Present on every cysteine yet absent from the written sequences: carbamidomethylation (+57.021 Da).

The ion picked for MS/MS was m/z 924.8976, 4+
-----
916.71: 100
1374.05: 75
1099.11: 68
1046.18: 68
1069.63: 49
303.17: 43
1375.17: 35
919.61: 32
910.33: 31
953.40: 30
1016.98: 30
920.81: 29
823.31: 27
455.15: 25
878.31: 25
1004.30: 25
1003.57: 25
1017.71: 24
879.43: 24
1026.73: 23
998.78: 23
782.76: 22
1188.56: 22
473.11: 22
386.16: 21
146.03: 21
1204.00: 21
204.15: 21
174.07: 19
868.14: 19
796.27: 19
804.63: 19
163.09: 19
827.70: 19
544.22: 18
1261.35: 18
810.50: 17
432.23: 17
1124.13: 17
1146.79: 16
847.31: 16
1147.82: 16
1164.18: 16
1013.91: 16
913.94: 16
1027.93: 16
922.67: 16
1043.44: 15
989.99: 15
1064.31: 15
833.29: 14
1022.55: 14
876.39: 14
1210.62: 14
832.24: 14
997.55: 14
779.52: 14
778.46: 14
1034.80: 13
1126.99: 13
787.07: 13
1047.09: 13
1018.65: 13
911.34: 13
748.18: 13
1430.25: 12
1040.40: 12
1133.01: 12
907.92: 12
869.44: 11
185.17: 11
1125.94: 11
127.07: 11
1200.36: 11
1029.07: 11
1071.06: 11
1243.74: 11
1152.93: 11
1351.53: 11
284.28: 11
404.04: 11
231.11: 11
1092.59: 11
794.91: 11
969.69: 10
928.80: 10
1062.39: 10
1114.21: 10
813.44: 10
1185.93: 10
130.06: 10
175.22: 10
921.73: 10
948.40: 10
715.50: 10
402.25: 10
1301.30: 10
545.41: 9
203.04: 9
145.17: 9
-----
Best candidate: [Acetyl]-METSASSSQPQDNSQVHRETEDVDYGETDFHK, 0.99
Chemical formula: C151H226N44O63S
Calculated monoisotopic mass: 3695.5554 Da
Share of listed intensity explained: 25%
Bonds covered: 14 of 31
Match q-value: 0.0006
Source protein: Transmembrane protein 40 (TMEM40, Q8WWA1)
Residues: 1-32
Species: Homo sapiens
Stretches of unproven order: P10-Q11, D12-N13, S14-H17, R18-E19, T20-D22, V23-Y25, G26-F30, H31-K32
Ion assignments: y1-NH3+ (130.06) | a1+ (146.03) | b1+ (174.07) | y2+ (284.28) | b2+ (303.17) | b3-H2O+ (386.16) | b3+ (404.04) | b4-H2O+ (473.11) | b5-H2O+ (544.22) | y13++ (778.46) | b8+ (823.31) | y7+ (833.29) | b17++ (928.80) | y27+++ (1046.18) | y28+++ (1069.63) | y19++ (1146.79) | y10+ (1210.62) | y21++ (1261.35) | y23++ (1374.05)

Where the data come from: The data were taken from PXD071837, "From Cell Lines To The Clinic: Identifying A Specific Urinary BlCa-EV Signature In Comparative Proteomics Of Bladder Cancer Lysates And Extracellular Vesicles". Source species: Homo sapiens. Proteolytic enzyme: trypsin. Mass spectrometer: Orbitrap Eclipse. Fragmentation method: HCD. Fragment masses are of low resolution, good to about 0.5 m/z.